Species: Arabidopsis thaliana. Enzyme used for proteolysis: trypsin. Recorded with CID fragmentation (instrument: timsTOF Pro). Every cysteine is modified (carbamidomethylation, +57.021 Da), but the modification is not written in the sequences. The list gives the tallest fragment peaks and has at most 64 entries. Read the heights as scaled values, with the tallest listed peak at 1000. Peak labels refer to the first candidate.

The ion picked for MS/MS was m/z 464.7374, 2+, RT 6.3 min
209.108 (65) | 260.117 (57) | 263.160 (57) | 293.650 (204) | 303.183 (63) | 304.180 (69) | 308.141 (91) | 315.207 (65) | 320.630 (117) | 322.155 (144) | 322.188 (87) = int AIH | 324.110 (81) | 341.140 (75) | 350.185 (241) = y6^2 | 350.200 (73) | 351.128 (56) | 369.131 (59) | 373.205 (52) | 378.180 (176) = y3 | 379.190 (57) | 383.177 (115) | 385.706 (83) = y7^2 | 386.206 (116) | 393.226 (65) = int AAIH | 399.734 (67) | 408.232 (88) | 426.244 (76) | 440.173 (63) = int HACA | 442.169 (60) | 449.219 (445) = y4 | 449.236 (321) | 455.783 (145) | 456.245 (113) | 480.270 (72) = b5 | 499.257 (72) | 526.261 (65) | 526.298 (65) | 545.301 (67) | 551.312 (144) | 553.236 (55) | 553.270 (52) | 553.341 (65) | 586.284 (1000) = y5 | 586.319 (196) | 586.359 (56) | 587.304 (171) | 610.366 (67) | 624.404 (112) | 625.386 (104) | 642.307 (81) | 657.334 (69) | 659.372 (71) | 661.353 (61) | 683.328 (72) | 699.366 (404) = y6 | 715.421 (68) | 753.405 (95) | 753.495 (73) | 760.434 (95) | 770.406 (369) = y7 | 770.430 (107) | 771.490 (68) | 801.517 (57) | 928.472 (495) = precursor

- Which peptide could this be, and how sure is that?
  - SAAIHACAK - 99%